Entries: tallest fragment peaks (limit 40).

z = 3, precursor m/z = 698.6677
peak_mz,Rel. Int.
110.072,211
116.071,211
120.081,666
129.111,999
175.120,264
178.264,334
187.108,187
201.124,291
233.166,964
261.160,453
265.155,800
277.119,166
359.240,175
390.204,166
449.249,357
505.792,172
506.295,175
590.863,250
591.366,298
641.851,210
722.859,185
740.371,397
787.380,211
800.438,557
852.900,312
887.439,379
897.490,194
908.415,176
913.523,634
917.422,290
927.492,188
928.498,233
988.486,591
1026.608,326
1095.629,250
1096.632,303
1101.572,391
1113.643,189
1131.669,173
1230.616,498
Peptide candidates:
* LFEMEDVELTFHEDALR (prob. 99%)
Elemental formula: C93H140N22O31S
Calculated mass: 2092.9776 Da
Bonds covered: 11 of 16
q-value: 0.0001
Measured neutral mass: 2092.981 Da
Order not shown by the fragments: L1-F2, D6-V7, H12-D14, A15-L16
Matched peaks: 175.12 y1 | 359.24 y3 | 740.37 y6 | 887.44 y7 | 988.49 y8 | 1101.57 y9 | 1230.62 y10 | 722.86 y12(2+) | 787.38 y13(2+) | 852.90 y14(2+) | 917.42 y15(2+) | 261.16 b2 | 390.20 b3 | 908.42 y15-H2O(2+) | 233.17 a2 | 277.12 internal-FE | 110.07 H immonium | 120.08 F immonium

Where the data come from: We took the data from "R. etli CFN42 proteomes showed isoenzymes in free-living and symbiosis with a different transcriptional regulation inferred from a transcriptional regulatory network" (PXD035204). The specimen is from Rhizobium etli CFN 42. Experimental condition: strain: CFN42; material: free-living cells; setting: free-living culture; time: 6 h growth; medium: minimal medium with ammonium chloride and succinate. Digest: trypsin. Which instrument and fragmentation? LTQ and HCD.